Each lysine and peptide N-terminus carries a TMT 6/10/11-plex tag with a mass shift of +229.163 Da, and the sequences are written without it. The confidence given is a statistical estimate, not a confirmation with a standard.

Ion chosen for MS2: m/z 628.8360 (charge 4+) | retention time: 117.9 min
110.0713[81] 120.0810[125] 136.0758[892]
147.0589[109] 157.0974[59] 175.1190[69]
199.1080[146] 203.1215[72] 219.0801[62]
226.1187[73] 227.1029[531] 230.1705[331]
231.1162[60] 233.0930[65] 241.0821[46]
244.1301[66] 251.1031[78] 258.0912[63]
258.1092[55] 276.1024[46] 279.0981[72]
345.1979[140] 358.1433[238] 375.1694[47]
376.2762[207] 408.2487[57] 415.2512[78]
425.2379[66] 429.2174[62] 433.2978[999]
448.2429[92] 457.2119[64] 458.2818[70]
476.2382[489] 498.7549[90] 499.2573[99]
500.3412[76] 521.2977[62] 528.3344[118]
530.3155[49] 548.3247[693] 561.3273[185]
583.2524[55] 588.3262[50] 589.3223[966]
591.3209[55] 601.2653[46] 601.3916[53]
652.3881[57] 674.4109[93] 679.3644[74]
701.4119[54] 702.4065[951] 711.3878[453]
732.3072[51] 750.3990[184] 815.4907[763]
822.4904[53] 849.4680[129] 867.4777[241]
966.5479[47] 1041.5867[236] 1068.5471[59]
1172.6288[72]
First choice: DMIILPEMVGSMVGVYN[Deamidated]GK
Conf.: secure, 99%
Mods: deamidation on N17
Monoisotopic mass: 2511.3193 Da
Precursor error: -1.7 ppm
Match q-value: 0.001
Taxon: Homo sapiens
Residues whose order the peaks leave open: P6-E7, V9-M12, G14-V15
Interpreted peaks: {"y1": 376.2762, "y2": 433.2978, "y3": 548.3247, "y4": 711.3878, "y6": 867.4777, "y7": 966.5479, "b1": 345.1979, "b2": 476.2382, "b3": 589.3223, "b4": 702.4065, "b5": 815.4907, "b7": 1041.5867, "b8": 1172.6288, "y3-H2O": 530.3155, "a2": 448.2429, "a3": 561.3273, "a4": 674.4109, "internal VG": 157.0974, "internal PE-CO": 199.1080, "internal MV-CO": 203.1215, "internal SM": 219.0801, "internal VGS-H2O": 226.1187, "internal PE": 227.1029, "internal MV": 231.1162, "internal VGS": 244.1301, "internal YN[Deamidated]-CO": 251.1031, "internal GSM-H2O": 258.0912, "internal GSM": 276.1024, "internal YN[Deamidated]": 279.0981, "internal PEM": 358.1433, "internal MVGS": 375.1694, "internal PEMV": 457.2119, "internal PEMVGS": 601.2653, "Y immonium": 136.0758, "cleaved tag": 230.1705}

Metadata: Sample organism: Homo sapiens. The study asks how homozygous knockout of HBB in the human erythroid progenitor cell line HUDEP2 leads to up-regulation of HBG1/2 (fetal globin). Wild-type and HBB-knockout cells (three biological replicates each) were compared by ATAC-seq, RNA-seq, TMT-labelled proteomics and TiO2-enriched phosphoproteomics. Sample conditions: strain: HUDEP2; material: cells; mixed conditions: wild type and HBB knockout. Digestion was done with trypsin. Fragmentation by HCD; spectra measured on LTQ Orbitrap.